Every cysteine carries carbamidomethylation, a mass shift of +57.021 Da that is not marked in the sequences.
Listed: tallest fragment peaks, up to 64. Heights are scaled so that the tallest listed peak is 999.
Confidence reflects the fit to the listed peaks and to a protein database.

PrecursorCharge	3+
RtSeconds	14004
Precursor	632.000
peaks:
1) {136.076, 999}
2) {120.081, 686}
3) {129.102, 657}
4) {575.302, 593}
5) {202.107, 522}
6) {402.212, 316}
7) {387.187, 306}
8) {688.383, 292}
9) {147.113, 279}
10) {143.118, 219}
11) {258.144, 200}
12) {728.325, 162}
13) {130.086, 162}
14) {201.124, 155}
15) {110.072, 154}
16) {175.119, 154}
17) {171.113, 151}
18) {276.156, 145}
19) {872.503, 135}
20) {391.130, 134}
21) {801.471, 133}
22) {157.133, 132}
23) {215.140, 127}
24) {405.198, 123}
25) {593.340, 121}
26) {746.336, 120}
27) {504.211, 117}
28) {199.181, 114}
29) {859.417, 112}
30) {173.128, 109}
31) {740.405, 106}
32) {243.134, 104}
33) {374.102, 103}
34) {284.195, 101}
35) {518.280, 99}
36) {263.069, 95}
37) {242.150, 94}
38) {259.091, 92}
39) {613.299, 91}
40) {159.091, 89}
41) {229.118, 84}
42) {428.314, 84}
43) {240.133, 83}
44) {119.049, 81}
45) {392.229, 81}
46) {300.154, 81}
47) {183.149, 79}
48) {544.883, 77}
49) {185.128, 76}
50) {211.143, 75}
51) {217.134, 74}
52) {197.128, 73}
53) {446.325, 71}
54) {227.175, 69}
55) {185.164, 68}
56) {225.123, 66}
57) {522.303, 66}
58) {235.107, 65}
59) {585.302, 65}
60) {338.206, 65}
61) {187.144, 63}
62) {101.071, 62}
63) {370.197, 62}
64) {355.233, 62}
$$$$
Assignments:
ion	m/z
immonium Q	101.071
y1-H2O	129.102
y1-NH3	130.086
immonium Y	136.076
LG-CO internal	143.118
y1	147.113
AL-CO internal	157.133
LG internal	171.113
AL internal	185.128
LL-CO internal	199.181
DL-CO internal	201.124
a2	215.140
b2-H2O	225.123
LL internal	227.175
DL internal	229.118
YA internal	235.107
LQ internal	242.150
b2	243.134
y2-H2O	258.144
EE internal	259.091
M(+15.99)D internal	263.069
y2	276.156
LLG internal	284.195
GIE internal	300.154
b3-H2O	338.206
LLQ internal	355.233
y3-H2O	387.187
QM(+15.99)D internal	391.130
y7-H2O++	392.229
y3	405.198
LQM(+15.99)D internal	504.211
y4	518.280
y5	575.302
b5-H2O	613.299
y6	688.383
b6-H2O	728.325
b6	746.336
y7	801.471
b7	859.417
y8	872.503
Best candidate: ELLQM(+15.99)DLYALLGIEEK
Confidence: 99%
PTMs: oxidation on M5 | Molecular formula: C85H140N18O28S | Explained intensity: 67% | Source protein: DnaJ homolog subfamily C member 17 (DNAJC17, Q9NVM6) | Organism: Homo sapiens | Order not fixed by the main ion series: E1-L2, L3-D6

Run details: Sampled organism(s): Homo sapiens. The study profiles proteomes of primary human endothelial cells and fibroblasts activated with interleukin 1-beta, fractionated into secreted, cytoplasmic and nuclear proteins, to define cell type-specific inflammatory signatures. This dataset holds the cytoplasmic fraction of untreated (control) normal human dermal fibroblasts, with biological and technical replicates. Sample details: material: primary fibroblasts; treatment: untreated control; extract: cytoplasmic fraction; method: LC-MS/MS data-dependent, Q Exactive, label-free. The digestion used trypsin. Frag. method: HCD.